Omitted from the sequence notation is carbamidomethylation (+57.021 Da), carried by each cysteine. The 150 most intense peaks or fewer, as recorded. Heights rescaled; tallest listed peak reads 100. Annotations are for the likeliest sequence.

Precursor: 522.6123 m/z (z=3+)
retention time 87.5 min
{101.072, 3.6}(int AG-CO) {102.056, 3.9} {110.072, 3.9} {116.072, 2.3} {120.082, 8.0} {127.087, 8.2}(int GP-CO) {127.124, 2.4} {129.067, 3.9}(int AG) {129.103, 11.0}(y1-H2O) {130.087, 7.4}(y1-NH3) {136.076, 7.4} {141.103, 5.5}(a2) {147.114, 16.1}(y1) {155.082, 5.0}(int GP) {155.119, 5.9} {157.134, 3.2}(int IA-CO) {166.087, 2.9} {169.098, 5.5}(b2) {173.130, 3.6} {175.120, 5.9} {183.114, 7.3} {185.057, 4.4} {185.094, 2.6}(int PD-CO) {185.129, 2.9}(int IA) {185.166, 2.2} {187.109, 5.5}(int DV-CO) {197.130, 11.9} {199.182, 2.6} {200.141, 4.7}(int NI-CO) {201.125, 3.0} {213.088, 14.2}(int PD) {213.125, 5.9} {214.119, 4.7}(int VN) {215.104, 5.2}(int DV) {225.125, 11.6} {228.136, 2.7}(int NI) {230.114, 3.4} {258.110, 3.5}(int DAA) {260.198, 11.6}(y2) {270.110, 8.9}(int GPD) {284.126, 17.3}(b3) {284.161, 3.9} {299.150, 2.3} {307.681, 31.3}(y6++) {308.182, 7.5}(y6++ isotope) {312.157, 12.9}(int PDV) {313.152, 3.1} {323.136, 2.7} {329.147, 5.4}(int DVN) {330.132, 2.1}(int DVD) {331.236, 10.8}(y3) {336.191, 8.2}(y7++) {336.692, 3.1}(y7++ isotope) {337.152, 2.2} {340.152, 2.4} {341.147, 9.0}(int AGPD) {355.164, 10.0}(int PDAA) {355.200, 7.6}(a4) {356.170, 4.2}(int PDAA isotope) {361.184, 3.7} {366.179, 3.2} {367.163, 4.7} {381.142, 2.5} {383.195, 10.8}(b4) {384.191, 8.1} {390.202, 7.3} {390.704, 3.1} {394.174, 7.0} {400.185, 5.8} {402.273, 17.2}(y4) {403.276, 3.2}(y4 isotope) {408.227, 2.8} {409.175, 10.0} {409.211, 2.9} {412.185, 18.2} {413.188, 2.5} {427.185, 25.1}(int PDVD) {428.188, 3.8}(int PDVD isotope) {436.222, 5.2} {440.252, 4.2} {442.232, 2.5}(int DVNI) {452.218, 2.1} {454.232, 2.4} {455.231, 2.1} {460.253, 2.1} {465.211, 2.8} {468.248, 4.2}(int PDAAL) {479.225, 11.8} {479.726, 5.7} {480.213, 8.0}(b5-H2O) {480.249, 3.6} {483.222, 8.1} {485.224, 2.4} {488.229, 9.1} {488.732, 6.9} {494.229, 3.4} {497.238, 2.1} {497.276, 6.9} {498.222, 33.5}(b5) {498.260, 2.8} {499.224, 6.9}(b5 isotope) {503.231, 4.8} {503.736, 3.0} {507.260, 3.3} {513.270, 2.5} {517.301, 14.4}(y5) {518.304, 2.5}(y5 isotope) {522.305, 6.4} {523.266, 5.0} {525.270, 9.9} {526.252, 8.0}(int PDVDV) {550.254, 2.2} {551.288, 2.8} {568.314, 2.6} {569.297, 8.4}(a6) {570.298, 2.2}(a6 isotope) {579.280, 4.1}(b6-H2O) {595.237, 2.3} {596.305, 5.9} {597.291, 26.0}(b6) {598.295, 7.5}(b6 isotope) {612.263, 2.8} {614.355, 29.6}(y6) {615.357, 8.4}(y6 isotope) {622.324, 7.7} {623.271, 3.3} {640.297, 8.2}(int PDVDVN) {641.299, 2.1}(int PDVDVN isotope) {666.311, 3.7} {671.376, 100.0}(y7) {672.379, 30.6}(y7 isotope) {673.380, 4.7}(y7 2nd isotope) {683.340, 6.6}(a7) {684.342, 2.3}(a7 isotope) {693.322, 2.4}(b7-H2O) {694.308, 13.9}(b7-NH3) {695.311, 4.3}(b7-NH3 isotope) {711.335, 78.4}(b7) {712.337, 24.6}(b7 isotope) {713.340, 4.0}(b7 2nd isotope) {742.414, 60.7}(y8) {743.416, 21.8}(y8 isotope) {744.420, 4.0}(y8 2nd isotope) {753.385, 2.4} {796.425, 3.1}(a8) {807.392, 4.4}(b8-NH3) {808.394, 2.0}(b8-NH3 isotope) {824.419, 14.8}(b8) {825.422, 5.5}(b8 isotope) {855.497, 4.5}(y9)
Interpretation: APDVDVNIAGPDAALK
Est. probability: 0.99
Close rivals: none
PTMs: none; Elemental formula: C68H112N18O24; Calculated mass: 1564.8097 Da; Mass error: +3.4 ppm; Backbone bonds with an ion: 14 of 15; From protein: Neuroblast differentiation-associated protein AHNAK (AHNAK, Q09666); Species: Homo sapiens; Measured neutral mass: 1564.815 Da; Order not shown by the fragments: A1-P2

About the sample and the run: This sample is of Homo sapiens origin. Recorded for this sample: material: saliva; clinical group: healthy; fraction: 2. The sample was digested using trypsin. The data were collected using HCD fragmentation.